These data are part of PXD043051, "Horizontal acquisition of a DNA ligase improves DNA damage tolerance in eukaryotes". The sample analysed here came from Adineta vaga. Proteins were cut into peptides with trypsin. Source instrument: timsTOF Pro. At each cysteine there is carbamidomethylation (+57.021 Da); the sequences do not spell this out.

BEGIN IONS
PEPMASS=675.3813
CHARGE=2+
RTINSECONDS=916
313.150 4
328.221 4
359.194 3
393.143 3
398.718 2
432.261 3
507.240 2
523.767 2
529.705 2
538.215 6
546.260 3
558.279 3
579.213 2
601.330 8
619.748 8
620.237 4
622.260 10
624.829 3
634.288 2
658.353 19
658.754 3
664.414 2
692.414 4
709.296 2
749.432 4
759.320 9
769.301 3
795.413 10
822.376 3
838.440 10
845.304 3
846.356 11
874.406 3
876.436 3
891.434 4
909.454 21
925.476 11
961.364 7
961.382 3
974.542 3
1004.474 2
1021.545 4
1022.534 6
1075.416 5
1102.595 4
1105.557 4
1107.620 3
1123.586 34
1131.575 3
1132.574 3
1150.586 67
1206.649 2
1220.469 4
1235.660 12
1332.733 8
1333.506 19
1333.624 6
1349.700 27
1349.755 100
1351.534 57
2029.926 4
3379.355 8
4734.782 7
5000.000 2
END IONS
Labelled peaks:
m/z 328.221: b3
m/z 359.194: y3-NH3
m/z 601.330: y5
m/z 658.353: y6
m/z 664.414: a6
m/z 692.414: b6
m/z 749.432: b7
m/z 795.413: y7
m/z 891.434: y8-H2O
m/z 909.454: y8
m/z 974.542: b9
m/z 1022.534: y9
m/z 1102.595: b10
m/z 1123.586: y10
m/z 1349.755: p
Peptide call: IITINHGPQQTK
Match probability: 99%
Mods: none | Chemical formula: C59H100N18O18 | Calculated mass: 1348.7463 Da | Bond coverage: 8 of 11 | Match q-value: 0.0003 | Precursor neutral mass: 1348.748 Da